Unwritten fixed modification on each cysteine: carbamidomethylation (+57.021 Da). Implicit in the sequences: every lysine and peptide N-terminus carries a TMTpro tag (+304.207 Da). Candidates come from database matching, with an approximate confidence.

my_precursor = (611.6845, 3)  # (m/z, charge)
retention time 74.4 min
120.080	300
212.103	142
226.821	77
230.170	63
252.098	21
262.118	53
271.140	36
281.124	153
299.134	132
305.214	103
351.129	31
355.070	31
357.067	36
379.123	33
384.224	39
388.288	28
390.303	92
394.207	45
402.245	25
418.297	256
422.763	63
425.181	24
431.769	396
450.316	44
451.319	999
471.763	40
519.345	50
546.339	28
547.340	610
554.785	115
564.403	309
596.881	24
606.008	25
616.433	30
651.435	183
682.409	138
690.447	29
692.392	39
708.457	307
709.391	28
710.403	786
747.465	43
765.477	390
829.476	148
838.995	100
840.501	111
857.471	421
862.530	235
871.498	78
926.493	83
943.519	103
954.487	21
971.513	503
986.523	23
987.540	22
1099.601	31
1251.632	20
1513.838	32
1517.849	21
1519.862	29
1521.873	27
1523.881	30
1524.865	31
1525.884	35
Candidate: IEYFNPGGSIK (prob. 99%)
Mods: only the fixed ones
Molecular formula: C73[13C]14H135N15[15N]4O23
Precursor mass error: -0.7 ppm
Share of listed intensity explained: 81%
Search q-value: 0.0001
Taxon: Bdellovibrio bacteriovorus
Matched peaks:
- y1 +K, 451.319
- y2 +I, 564.403
- y3 +S, 651.435
- y4 +G, 708.457
- y5 +G, 765.477
- y6 +P, 862.530
- y6 2+, 431.769
- b1 +I, 418.297
- b2 +E, 547.340
- b3 +Y, 710.403
- b4 +F, 857.471
- b5 +N, 971.513
- y4-H2O, 690.447
- y5-H2O, 747.465
- y6-H2O 2+, 422.763
- b3-H2O, 692.392
- b5-NH3, 954.487
- b9-H2O, 1251.632
- a1, 390.303
- a2, 519.345
- a3, 682.409
- a4, 829.476
- a5, 943.519
- p-NH3 3+, 606.008
- internal-NP, 212.103
- internal-FN, 262.118
- internal-PGGS, 299.134
- internal-YFN, 425.181
- immonium F, 120.080
- intact tag, 305.214

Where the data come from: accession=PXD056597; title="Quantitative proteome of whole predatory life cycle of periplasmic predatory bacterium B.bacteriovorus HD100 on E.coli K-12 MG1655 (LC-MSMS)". This one is from Bdellovibrio bacteriovorus HD100. Recorded for this sample: strain: HD100 and K-12 MG1655; material: cell pellet; genotype: wild type; medium: Ca/HEPES buffer. Enzymatic digestion was performed using trypsin. Mass spectrometer: Orbitrap Fusion Lumos.